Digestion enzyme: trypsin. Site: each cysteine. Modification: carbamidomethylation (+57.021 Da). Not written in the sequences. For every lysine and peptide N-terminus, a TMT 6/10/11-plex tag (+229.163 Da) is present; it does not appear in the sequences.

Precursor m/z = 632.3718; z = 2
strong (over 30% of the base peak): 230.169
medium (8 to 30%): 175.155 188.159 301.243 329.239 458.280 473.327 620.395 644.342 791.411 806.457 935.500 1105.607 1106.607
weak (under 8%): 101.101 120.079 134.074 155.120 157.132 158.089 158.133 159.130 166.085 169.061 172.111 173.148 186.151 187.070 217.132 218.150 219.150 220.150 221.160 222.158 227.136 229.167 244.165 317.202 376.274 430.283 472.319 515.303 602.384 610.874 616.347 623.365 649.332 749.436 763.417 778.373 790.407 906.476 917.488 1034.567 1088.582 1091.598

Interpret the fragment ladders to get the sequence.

The precursor at m/z 632.3718, charge 2+, has a neutral mass of 1262.729 Da.

y ladder as read from the C-terminus, with water plus a proton (19.018) as the base:
y1 376.274: +357.256 = K(+229.16)
y2 473.327: +97.053 = P
y3 620.395: +147.068 = F
y4 749.436: +129.041 = E
y5 806.457: +57.021 = G
y6 935.500: +129.043 = E
Remainder from the last y ion to MH+: 328.24 = V with the terminal +229.16

b ladder, read from the N-terminal end, beginning with a proton (1.007):
b1 329.239: +328.232 = V with the terminal +229.16
b2 458.280: +129.041 = E
b3 515.303: +57.023 = G
b4 644.342: +129.039 = E
b5 791.411: +147.069 = F
From the end of the b ladder to the whole peptide (MH+, less water): 454.31 = a gap consistent with K(+229.16) + P

Calculated mass 1262.728 Da; matched peptide VEGEFPK.

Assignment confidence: 0.99
Peaks accounted for: 120.08 -> imm. F, 230.17 -> tag ion, 301.24 -> a1, 329.24 -> b1, 376.27 -> y1, 430.28 -> a2, 458.28 -> b2, 473.33 -> y2, 515.30 -> b3, 602.38 -> y3-H2O, 616.35 -> a4, 620.40 -> y3, 623.37 -> parent-H2O^2+, 644.34 -> b4, 749.44 -> y4, 763.42 -> a5, 791.41 -> b5, 806.46 -> y5, 917.49 -> y6-H2O, 935.50 -> y6